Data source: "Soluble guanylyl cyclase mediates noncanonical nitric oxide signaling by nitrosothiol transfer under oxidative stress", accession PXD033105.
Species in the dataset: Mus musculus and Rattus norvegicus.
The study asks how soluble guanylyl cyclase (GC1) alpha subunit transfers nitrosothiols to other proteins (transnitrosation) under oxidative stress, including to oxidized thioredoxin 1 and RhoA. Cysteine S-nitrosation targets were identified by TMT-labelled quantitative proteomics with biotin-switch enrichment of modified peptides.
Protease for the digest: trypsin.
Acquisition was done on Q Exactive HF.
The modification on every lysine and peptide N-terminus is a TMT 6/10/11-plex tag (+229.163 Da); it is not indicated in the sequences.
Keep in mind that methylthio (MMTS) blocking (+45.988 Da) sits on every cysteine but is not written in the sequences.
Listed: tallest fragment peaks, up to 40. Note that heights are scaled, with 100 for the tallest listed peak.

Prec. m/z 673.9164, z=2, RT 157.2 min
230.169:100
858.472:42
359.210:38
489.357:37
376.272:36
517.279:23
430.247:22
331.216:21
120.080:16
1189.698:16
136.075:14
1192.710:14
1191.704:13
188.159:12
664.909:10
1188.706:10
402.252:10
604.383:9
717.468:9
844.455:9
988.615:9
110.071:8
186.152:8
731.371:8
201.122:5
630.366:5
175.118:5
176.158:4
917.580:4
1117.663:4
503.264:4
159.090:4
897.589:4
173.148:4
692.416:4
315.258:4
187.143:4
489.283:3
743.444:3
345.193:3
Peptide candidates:
#1 EASLLDIK	possible
#2 EASLLDLK	possible
I/L variants: identical fragment masses.
Neutral mass: 1345.818 Da
What each peak is (top candidate): 230.169 = cleaved tag; 858.472 = b6; 359.210 = b1; 489.357 = y2; 376.272 = y1; 517.279 = b3; 430.247 = b2; 331.216 = a1; 664.909 = precursor-18^2+; 402.252 = a2; 604.383 = y3; 717.468 = y4; 988.615 = y7; 201.122 = internal SL; 630.366 = b4; 917.580 = y6; 489.283 = a3; 743.444 = b5